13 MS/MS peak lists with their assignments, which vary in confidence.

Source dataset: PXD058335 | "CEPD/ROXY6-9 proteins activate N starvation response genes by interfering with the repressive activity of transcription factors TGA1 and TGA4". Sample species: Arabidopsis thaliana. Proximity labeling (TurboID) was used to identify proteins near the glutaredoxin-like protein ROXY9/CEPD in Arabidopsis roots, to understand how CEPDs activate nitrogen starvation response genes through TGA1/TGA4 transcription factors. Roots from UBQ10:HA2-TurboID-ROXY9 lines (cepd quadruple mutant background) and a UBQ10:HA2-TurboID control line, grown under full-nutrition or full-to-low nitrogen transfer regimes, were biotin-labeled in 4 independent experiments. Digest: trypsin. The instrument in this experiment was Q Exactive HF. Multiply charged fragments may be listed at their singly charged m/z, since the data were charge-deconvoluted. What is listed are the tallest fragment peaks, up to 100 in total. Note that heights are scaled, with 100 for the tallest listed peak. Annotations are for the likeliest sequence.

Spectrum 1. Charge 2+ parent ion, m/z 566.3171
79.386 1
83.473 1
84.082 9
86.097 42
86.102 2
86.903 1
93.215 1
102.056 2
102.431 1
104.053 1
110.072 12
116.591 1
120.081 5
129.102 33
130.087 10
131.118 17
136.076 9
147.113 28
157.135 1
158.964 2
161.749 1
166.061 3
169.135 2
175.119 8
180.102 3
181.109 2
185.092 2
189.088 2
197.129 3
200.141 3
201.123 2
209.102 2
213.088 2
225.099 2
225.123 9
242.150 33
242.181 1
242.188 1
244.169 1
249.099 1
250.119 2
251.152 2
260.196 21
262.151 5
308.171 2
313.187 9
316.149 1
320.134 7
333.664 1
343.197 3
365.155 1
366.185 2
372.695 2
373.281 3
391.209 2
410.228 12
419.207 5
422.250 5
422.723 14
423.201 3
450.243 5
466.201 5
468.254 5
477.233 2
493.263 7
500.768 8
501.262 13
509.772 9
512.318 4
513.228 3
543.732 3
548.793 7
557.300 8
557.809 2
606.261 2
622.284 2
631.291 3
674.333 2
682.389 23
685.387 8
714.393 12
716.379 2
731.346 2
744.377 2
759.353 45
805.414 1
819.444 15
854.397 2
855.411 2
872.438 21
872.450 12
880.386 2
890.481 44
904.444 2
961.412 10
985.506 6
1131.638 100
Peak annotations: y1 (147.113) | y2 (260.196) | y3 (373.281) | y6 (682.389) | y7 (819.444) | y7^2+ (410.228) | y8 (890.481) | y9^2+ (509.772) | b2 (242.150) | b3 (313.187) | b4 (450.243) | b7 (759.353) | b8 (872.438) | b9^2+ (493.263) | y1-18 (129.102) | y1-17 (130.087) | y9-17^2+ (501.262) | b2-17 (225.123) | b8-17 (855.411) | a4 (422.250) | prec-17^2+ (557.809) | AH-28 internal (181.109) | AH internal (209.102) | HI internal (251.152) | GHI internal (308.171) | N(deam)GHI internal (423.201) | imm(K-17) (84.082) | imm(L/I) (86.097) | imm(H) (110.072)
Peptide call: LQAHN(deam)GHILK
Posterior probability: 0.95
Precursor mass error: +0.0 ppm | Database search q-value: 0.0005

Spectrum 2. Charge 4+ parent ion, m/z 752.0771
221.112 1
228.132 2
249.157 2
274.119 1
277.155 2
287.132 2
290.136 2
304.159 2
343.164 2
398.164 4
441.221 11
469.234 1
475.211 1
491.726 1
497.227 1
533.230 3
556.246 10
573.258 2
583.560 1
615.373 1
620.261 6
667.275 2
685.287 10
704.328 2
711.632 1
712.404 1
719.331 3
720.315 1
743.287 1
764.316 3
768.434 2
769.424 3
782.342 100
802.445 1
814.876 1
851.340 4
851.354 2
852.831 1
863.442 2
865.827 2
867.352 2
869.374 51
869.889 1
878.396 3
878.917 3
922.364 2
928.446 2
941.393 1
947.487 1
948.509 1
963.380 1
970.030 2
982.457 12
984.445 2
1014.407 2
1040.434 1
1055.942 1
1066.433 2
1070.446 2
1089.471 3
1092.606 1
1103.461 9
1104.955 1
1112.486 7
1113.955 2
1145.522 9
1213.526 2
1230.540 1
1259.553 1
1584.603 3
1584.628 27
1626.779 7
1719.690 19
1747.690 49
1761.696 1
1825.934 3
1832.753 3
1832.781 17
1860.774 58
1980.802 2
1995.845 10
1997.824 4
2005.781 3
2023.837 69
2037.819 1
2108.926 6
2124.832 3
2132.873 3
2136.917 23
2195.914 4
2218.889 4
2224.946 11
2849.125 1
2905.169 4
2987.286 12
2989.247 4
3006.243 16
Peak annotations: y2 (304.159) | y3 (441.221) | y3^2+ (221.112) | y4 (556.246) | y5 (685.287) | y6 (782.342) | y7 (869.374) | y8 (982.457) | y9 (1145.522) | y9^2+ (573.258) | b14 (1584.628) | b15 (1747.690) | b16 (1860.774) | b17 (2023.837) | b18 (2136.917) | y2-17 (287.132) | y5-18 (667.275) | a15 (1719.690) | a16 (1832.781) | a17 (1995.845) | a18 (2108.926) | YI-28 internal (249.157) | WS internal (274.119) | YI internal (277.155) | PENG internal (398.164)
Peptide call: VGWSDEISPENGFQYIYLSPEDHER, carrying a calcium ion in place of two protons (+37.947 Da) at an undetermined site
Posterior probability: 0.40

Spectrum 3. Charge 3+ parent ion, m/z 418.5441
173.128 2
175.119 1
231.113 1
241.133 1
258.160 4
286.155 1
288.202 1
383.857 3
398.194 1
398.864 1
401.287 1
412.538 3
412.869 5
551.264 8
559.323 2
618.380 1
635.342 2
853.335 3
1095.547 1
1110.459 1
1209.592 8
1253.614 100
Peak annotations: y1 (175.119) | y2 (288.202) | y3 (401.287) | b8 (853.335) | prec-18^3+ (412.538) | prec-17^3+ (412.869) | prec (1253.614)
Peptide call: NGTALQTELIR with a calcium ion in place of two protons (+37.947 Da) (unlocalised)
Posterior probability: 0.40

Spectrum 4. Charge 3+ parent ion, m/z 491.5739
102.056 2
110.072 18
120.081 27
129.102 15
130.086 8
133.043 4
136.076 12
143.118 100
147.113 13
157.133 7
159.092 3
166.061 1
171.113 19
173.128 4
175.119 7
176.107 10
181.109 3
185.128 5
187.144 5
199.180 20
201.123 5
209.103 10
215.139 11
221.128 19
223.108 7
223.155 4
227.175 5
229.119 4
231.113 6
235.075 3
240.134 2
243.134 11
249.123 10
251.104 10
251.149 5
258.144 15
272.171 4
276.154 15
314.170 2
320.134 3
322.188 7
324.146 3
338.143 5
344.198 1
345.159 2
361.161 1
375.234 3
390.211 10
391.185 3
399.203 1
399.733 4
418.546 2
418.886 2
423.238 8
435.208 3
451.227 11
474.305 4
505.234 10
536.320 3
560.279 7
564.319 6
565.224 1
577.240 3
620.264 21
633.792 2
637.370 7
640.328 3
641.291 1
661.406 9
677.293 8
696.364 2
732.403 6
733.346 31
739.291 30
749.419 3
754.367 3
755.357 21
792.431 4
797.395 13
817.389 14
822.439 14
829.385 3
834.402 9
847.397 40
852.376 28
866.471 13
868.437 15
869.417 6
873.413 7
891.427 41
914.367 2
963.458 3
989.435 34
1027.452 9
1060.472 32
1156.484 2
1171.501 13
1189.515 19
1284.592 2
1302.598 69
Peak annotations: y1 (147.113) | y2 (276.154) | y3 (391.185) | y4 (565.224) | y6 (739.291) | y7 (852.376) | y8 (989.435) | y9 (1060.472) | y10 (1189.515) | y11 (1302.598) | b2 (171.113) | y1-18 (129.102) | y1-17 (130.086) | y2-18 (258.144) | y10-18 (1171.501) | y11-18 (1284.592) | a2 (143.118) | LEA internal (314.170) | EAH-18 internal (320.134) | AHL internal (322.188) | EAH internal (338.143) | LEAH internal (451.227) | imm(E) (102.056) | imm(H) (110.072)
Peptide call: GILEAHLSSC(pam)DEK
Posterior probability: 0.90
Precursor mass error: +1.5 ppm | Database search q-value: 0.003

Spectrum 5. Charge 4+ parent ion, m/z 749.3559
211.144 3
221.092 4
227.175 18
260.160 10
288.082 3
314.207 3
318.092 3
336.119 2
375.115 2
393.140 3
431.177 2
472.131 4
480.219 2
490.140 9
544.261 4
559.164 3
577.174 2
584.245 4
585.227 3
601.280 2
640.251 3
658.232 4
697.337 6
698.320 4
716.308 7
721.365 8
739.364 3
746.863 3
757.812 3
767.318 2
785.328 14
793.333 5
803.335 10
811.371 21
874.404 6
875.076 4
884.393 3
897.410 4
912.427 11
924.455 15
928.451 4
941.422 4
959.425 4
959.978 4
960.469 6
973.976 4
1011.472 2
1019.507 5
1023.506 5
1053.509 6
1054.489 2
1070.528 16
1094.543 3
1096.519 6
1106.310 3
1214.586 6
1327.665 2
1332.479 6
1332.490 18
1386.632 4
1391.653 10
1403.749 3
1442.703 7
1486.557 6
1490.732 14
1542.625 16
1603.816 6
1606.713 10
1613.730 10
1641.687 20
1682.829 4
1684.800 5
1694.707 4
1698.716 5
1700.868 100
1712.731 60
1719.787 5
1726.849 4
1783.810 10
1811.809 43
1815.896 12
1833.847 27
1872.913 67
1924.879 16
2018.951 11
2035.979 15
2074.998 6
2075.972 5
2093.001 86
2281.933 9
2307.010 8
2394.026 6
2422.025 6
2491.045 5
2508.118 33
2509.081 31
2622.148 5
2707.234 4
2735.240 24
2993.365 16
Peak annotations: y2 (260.160) | y9 (1070.528) | y16 (1815.896) | y17 (1872.913) | y18 (2035.979) | y19 (2093.001) | b2 (227.175) | b3 (314.207) | b5 (544.261) | b6 (601.280) | b7 (716.308) | b8 (803.335) | b10 (959.425) | b13 (1332.490) | b15 (1542.625) | b16 (1641.687) | b17 (1712.731) | b18 (1811.809) | b19 (1924.879) | b24 (2508.118) | b26 (2735.240) | y6-18 (721.365) | y9-17 (1053.509) | y17-17^2+ (928.451) | y18-17 (2018.951) | y19-18 (2074.998) | y19-17 (2075.972) | b8-18 (785.328) | b9-18 (884.393) | b10-18 (941.422) | b17-18 (1694.707) | a18 (1783.810) | PL internal (211.144) | GY internal (221.092) | DDG internal (288.082) | SDD internal (318.092) | SDDG internal (375.115) | LSDD internal (431.177) | HDIN internal (480.219) | PSFHD internal (584.245)
Peptide call: LLSDDGDSVGYGDPLVAVLPSFHDINIQ plus a calcium ion in place of two protons (+37.947 Da), site not determined
Posterior probability: 0.90

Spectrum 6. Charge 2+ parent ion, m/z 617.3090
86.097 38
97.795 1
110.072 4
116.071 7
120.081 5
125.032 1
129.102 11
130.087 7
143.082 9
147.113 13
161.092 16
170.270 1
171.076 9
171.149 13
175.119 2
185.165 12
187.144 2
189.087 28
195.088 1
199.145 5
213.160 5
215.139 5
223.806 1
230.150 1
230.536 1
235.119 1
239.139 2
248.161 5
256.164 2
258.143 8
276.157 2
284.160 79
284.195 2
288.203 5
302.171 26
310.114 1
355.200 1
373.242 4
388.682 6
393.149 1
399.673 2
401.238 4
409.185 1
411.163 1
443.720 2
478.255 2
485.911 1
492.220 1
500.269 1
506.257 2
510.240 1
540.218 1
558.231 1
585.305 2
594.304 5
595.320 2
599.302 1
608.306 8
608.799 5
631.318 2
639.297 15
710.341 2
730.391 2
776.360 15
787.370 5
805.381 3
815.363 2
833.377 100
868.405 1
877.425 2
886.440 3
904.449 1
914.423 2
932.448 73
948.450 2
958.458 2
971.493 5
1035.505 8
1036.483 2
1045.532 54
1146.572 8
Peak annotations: y1 (147.113) | y2 (276.157) | y5 (639.297) | y6 (776.360) | y6^2+ (388.682) | y7 (833.377) | y8 (932.448) | y9 (1045.532) | y10 (1146.572) | b2 (189.087) | b3 (302.171) | b4 (401.238) | b6 (595.320) | b7 (710.341) | b9 (958.458) | y1-18 (129.102) | y1-17 (130.087) | y2-18 (258.143) | y4-18 (506.257) | y7-18 (815.363) | b2-18 (171.076) | b3-18 (284.160) | a2 (161.092) | a4 (373.242) | prec-18^2+ (608.306) | prec-17^2+ (608.799) | LV-28 internal (185.165) | TL-28 internal (187.144) | GH internal (195.088) | LV internal (213.160) | TL internal (215.139) | GHD internal (310.114) | VGHD internal (409.185) | GHDT internal (411.163) | imm(L/I) (86.097) | imm(H) (110.072) | imm(F) (120.081)
Peptide call: STLVGHDTFT(fo)K
Posterior probability: 0.55
Other possibilities: STLVGHDT(fo)FTK (prob. 0.35)

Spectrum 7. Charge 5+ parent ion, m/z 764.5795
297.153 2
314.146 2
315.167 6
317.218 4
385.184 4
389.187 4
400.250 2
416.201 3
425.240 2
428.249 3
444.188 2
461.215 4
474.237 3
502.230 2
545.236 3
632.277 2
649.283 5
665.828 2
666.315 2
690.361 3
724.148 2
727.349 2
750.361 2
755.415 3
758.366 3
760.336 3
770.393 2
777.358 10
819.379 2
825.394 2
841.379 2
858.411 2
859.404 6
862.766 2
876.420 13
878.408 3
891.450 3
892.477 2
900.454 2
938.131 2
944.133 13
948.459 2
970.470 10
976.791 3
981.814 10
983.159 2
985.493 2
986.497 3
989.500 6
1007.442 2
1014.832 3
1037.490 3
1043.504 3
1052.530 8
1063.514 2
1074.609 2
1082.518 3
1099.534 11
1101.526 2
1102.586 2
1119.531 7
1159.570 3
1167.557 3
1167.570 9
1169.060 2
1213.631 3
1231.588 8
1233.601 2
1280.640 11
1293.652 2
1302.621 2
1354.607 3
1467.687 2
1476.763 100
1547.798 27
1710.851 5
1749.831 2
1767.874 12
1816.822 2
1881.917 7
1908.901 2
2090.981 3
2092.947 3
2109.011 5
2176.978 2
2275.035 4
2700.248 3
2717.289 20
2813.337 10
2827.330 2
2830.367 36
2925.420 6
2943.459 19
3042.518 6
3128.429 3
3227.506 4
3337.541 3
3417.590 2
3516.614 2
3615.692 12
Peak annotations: y3 (317.218) | y9 (1052.530) | y10 (1167.557) | y11 (1280.640) | y12^2+ (690.361) | y13 (1476.763) | y14 (1547.798) | y15 (1710.851) | y16 (1767.874) | y18^2+ (970.470) | y24^3+ (862.766) | y25 (2717.289) | y26 (2830.367) | y26^3+ (944.133) | y27 (2943.459) | y27^3+ (981.814) | y28 (3042.518) | b4 (314.146) | b5 (461.215) | b8 (777.358) | b9 (876.420) | b10 (989.500) | b11 (1102.586) | b21 (2109.011) | y20-17^2+ (1082.518) | y22-17^2+ (1159.570) | y25-17 (2700.248) | y26-17 (2813.337) | y27-18 (2925.420) | b5-17 (444.188) | b6-17 (545.236) | b8-17 (760.336) | b9-18 (858.411) | b9-17 (859.404) | b14-17 (1467.687) | b17-17 (1749.831) | b21-18 (2090.981) | SQV-18 internal (297.153) | SQV internal (315.167) | PVLD internal (425.240) | SQVI internal (428.249)
Peptide call: GAANFTSQVIIMNHPGQIGN(deam)GYAPVLDC(cam)HTSHIAVK
Posterior probability: 0.80
Other possibilities: GAANFTSQVIIMN(deam)HPGQIGNGYAPVLDC(cam)HTSHIAVK (prob. 0.15)

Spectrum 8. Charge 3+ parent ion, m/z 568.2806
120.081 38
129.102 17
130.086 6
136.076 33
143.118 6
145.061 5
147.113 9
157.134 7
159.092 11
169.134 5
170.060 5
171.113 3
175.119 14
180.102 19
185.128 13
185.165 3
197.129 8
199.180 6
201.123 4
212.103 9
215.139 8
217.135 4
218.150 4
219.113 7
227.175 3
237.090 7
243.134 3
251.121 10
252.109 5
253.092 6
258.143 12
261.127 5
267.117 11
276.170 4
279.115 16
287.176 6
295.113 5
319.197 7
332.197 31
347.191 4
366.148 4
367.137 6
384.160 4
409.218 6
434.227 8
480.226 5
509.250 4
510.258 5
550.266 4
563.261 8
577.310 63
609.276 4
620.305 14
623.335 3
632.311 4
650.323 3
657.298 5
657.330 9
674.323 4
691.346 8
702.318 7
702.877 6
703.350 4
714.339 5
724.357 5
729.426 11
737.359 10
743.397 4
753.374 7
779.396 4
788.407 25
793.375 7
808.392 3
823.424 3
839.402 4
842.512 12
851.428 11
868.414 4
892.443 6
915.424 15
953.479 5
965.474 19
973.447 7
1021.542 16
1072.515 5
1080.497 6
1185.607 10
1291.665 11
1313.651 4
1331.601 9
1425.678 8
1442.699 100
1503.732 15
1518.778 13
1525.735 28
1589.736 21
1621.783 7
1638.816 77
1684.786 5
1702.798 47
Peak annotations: y1 (147.113) | y2 (218.150) | y3 (319.197) | y4 (434.227) | y5 (620.305) | y7 (868.414) | y8 (965.474) | y9 (1080.497) | y10^2+ (609.276) | y11 (1331.601) | y13^2+ (779.396) | b2 (145.061) | b3 (258.143) | b7 (737.359) | y1-18 (129.102) | y1-17 (130.086) | y2-17 (201.123) | y6-18 (703.350) | y11-18^2+ (657.298) | y12-17^2+ (714.339) | imm(F) (120.081) | imm(W) (159.092)
Peptide call: SGLINHDPFTWDTAK at M+1
Posterior probability: 0.99
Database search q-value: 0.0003

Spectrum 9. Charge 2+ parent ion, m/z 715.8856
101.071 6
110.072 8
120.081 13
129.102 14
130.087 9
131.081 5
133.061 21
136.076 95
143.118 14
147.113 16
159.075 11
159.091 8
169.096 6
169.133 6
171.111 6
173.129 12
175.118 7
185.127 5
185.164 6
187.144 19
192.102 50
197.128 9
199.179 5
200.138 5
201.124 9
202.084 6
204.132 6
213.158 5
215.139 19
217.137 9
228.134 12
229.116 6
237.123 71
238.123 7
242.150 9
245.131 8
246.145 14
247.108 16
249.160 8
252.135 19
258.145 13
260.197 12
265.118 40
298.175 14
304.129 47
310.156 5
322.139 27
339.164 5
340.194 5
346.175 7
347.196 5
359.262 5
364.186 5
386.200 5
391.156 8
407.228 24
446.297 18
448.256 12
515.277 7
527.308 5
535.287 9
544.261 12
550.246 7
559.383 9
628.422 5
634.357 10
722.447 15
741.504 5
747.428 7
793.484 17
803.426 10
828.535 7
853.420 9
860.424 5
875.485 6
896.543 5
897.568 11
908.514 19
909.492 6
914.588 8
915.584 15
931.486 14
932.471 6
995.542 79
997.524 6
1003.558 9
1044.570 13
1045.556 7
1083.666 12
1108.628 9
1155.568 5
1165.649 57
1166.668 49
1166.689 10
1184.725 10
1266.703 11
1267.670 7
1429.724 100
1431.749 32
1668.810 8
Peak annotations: y1 (147.113) | y2 (260.197) | y3 (359.262) | y4 (446.297) | y5 (559.383) | y6 (722.447) | y7 (793.484) | y8 (908.514) | y9 (995.542) | y10 (1108.628) | y11 (1165.649) | y12 (1266.703) | b2 (265.118) | b3 (322.139) | y1-18 (129.102) | y1-17 (130.087) | b2-18 (247.108) | b3-18 (304.129) | a2 (237.123) | GLS internal (258.145) | YLS-18 internal (346.175) | YLS internal (364.186) | imm(Y) (136.076)
Peptide call: YTGLSDAYLSVLK at M+1
Posterior probability: 0.99
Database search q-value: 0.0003

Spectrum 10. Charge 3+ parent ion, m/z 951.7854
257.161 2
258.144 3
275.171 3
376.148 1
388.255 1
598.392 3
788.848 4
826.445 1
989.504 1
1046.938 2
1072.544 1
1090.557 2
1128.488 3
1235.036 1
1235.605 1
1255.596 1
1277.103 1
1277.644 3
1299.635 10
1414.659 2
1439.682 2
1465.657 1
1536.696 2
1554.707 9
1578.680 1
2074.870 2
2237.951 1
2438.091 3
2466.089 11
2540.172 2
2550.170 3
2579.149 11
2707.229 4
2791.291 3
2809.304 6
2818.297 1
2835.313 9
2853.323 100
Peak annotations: y2 (275.171) | y3 (388.255) | y5 (598.392) | y11 (1277.644) | y12 (1414.659) | y21 (2540.172) | b7 (826.445) | b8 (989.504) | b9 (1090.557) | b12 (1439.682) | b13^2+ (788.848) | b18^2+ (1046.938) | b19^2+ (1128.488) | b21 (2466.089) | b23 (2707.229) | y2-18 (257.161) | y2-17 (258.144) | b9-18 (1072.544) | b10-18 (1235.605) | b18-18 (2074.870) | b19-18 (2237.951) | a21 (2438.091) | prec (2853.323)
Peptide call: VVDREQVYTYADDPC(cam)SATYPLIQK + a sodium ion in place of a proton (+21.982 Da) (site open)
Posterior probability: 0.40

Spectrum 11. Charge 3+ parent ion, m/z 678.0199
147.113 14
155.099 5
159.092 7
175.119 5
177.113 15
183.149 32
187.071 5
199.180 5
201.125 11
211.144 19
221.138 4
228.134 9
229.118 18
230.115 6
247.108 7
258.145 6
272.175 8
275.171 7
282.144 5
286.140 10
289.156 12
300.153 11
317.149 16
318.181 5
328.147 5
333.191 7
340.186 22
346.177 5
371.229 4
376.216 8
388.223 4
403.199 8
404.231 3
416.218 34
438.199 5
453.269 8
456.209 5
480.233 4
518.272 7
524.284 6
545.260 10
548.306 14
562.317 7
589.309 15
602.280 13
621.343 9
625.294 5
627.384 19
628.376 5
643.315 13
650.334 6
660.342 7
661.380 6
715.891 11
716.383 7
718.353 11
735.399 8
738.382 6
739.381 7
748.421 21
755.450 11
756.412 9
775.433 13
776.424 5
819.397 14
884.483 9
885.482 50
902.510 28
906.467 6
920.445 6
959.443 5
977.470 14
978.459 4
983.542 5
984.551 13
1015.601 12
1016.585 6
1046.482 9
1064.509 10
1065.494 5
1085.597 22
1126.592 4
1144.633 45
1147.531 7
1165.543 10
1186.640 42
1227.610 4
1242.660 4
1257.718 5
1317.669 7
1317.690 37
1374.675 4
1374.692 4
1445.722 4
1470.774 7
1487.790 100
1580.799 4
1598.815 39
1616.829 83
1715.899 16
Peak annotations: y1 (147.113) | y8 (884.483) | y9 (983.542) | y11 (1227.610) | y12 (1374.692) | y13 (1445.722) | b2 (247.108) | b3 (346.177) | b4 (403.199) | b9 (920.445) | y6-17^2+ (340.186) | a3 (318.181)
Peptide call: (fo)-FAVGALAFDEVSTAVEHLK
Posterior probability: 0.40

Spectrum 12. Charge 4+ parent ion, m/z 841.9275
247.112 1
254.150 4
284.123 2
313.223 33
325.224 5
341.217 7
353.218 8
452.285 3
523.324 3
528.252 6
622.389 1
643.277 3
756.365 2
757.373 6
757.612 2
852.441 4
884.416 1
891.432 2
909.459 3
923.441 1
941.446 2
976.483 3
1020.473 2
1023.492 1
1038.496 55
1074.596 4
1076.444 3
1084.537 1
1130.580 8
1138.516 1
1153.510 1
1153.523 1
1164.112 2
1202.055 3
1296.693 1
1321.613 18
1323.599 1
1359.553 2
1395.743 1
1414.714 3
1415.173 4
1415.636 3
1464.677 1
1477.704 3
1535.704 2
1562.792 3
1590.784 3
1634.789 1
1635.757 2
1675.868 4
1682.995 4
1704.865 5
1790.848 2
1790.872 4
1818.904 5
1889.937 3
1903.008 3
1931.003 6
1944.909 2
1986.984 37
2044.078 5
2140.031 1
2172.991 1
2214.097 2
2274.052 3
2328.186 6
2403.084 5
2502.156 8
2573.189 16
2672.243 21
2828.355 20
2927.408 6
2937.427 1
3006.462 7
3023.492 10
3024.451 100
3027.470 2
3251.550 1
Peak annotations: no assignments
Peptide call: no confident match

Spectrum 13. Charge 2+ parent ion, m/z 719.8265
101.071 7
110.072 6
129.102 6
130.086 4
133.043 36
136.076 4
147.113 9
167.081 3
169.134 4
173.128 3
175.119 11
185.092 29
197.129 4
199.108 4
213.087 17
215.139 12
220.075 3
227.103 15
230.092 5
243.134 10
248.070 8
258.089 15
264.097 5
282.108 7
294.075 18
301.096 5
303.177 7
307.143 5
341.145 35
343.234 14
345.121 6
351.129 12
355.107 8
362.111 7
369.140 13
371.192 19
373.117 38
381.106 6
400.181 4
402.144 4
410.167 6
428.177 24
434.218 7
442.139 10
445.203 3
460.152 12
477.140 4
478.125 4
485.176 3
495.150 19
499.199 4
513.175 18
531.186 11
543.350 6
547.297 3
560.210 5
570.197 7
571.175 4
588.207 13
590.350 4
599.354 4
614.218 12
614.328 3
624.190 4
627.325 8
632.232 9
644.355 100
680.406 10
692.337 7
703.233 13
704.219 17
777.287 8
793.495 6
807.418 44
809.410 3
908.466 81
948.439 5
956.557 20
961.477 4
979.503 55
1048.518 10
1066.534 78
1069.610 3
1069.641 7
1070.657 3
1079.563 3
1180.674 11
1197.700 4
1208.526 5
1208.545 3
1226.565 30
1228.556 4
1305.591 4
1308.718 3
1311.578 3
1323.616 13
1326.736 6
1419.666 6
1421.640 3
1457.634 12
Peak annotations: y1 (175.119) | y2 (303.177) | y3 (434.218) | y4 (547.297) | y5 (644.355) | y6 (807.418) | y7 (908.466) | y8 (979.503) | y9 (1066.534) | y10 (1226.565) | y11 (1323.616) | b2 (213.087) | b3 (373.117) | b4 (460.152) | b5 (531.186) | b6 (632.232) | y5-17 (627.325) | y9-18 (1048.518) | y10-18 (1208.545) | b3-18 (355.107) | b4-18 (442.139) | b5-18 (513.175) | b6-18 (614.218) | b7-18 (777.287) | a2 (185.092) | a3 (345.121) | C(cam)S-28 internal (220.075) | C(cam)S internal (248.070) | PC(cam) internal (258.089) | imm(Q) (101.071) | imm(C(cam)) (133.043) | imm(Y) (136.076)
Peptide call: DPC(cam)SATYPLMQR
Posterior probability: 0.99
Precursor mass error: +0.3 ppm | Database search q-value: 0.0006 | Specificity: one end was not made by the enzyme